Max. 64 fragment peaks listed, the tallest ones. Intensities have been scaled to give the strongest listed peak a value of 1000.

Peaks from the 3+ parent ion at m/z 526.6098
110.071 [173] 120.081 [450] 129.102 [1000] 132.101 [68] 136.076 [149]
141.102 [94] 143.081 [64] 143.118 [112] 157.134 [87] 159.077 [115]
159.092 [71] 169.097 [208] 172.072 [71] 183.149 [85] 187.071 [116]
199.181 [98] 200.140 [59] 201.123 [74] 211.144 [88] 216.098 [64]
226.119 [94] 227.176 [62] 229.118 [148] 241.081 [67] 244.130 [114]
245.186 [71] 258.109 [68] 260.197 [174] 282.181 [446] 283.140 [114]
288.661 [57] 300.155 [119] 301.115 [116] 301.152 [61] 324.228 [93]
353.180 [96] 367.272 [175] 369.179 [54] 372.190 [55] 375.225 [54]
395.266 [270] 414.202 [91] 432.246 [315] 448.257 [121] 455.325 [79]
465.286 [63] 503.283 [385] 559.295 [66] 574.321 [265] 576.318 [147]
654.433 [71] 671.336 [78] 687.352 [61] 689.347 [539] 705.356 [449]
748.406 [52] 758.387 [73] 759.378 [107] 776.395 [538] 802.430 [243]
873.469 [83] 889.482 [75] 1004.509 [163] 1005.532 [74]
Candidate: KTAFQEALDAAGDKL
Conf.: very strong
Mods: none
Calculated mass: 1576.8097 Da
Explained intensity: 54%
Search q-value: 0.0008
Protein: Thioredoxin (TXN, P10599)
Organism: Homo sapiens
Peak assignments:
110.071 [173](none) 120.081 [450](imm F) 129.102 [1000](none) 132.101 [68](y1) 136.076 [149](none)
141.102 [94](none) 143.081 [64](internal-AA) 143.118 [112](none) 157.134 [87](none) 159.077 [115](internal-DA-CO)
159.092 [71](none) 169.097 [208](none) 172.072 [71](none) 183.149 [85](none) 187.071 [116](internal-DA)
199.181 [98](none) 200.140 [59](none) 201.123 [74](internal-LD-CO) 211.144 [88](none) 216.098 [64](none)
226.119 [94](none) 227.176 [62](none) 229.118 [148](internal-LD) 241.081 [67](none) 244.130 [114](internal-DK)
245.186 [71](none) 258.109 [68](internal-QE) 260.197 [174](y2) 282.181 [446](none) 283.140 [114](none)
288.661 [57](b5^2) 300.155 [119](internal-ALD) 301.115 [116](none) 301.152 [61](internal-GDK) 324.228 [93](none)
353.180 [96](b6^2) 367.272 [175](none) 369.179 [54](none) 372.190 [55](internal-AGDK) 375.225 [54](y3)
395.266 [270](none) 414.202 [91](none) 432.246 [315](y4) 448.257 [121](b4) 455.325 [79](none)
465.286 [63](none) 503.283 [385](y5) 559.295 [66](none) 574.321 [265](y6) 576.318 [147](b5)
654.433 [71](none) 671.336 [78](y7-H2O) 687.352 [61](b6-H2O) 689.347 [539](y7) 705.356 [449](b6)
748.406 [52](none) 758.387 [73](b7-H2O) 759.378 [107](none) 776.395 [538](b7) 802.430 [243](y8)
873.469 [83](y9) 889.482 [75](b8) 1004.509 [163](b9) 1005.532 [74](none)

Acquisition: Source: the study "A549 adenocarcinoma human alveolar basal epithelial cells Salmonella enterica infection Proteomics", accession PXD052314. Species in the dataset: Escherichia coli and Homo sapiens. Recorded for this sample: strain: A549; material: cells. No protease digestion was performed before the peptides were measured. MS instrument: Orbitrap Exploris 480 | fragmentation: HCD.